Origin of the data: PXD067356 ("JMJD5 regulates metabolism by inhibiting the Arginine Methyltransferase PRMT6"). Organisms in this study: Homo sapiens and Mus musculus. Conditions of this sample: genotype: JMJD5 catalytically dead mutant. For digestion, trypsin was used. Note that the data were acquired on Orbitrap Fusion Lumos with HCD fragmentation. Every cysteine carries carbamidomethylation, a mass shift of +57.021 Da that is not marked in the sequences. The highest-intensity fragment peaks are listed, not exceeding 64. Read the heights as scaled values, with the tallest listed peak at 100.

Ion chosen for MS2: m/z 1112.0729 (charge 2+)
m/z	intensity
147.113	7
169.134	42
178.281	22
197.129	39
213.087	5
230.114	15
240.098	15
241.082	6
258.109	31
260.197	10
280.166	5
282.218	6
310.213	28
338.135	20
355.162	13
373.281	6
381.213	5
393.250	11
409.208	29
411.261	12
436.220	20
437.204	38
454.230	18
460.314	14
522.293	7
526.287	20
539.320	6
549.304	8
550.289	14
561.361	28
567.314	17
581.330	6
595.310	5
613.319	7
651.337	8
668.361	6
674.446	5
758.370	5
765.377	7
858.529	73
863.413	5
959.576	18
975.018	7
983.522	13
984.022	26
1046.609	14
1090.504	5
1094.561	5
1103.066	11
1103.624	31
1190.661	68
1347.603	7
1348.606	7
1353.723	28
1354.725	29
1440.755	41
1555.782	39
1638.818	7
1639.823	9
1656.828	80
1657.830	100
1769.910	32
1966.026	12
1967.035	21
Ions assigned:
- y1, 147.11
- int(PV-CO), 169.13
- int(PV), 197.13
- a2, 230.11
- b2-H2O, 240.10
- b2-NH3, 241.08
- b2, 258.11
- y2, 260.20
- int(PVI), 310.21
- b3-NH3, 338.14
- b3, 355.16
- y3, 373.28
- int(PVIT), 411.26
- b4-H2O, 436.22
- b4-NH3, 437.20
- b4, 454.23
- y4, 460.31
- int(PVITD), 526.29
- a5, 539.32
- b5-H2O, 549.30
- b5-NH3, 550.29
- y5, 561.36
- b5, 567.31
- int(PVITDS), 613.32
- b6-NH3, 651.34
- b6, 668.36
- y6, 674.45
- b7-H2O, 765.38
- y8, 858.53
- y9, 959.58
- y19-NH3²⁺, 975.02
- y19²⁺, 983.52
- y19²⁺ iso1, 984.02
- y10, 1046.61
- precursor-H2O²⁺, 1103.07
- y11, 1103.62
- y12, 1190.66
- b13-H2O, 1347.60
- b13-H2O iso1, 1348.61
- y13, 1353.72
- y13 iso1, 1354.73
- y14, 1440.76
- y15, 1555.78
- y16-H2O, 1638.82
- y16-H2O iso1, 1639.82
- y16, 1656.83
- y16 iso1, 1657.83
- y17, 1769.91
- y19, 1966.03
- y19 iso1, 1967.04
Matches:
1) QEPVITDSYSGSTPSITSLIK (0.99)
Calculated mass: 2222.1318 Da | Mass error: -0.3 ppm | Protein's organism: Homo sapiens | Precursor neutral mass: 2222.131 Da | Order taken from the database: Q1-E2, P14-S15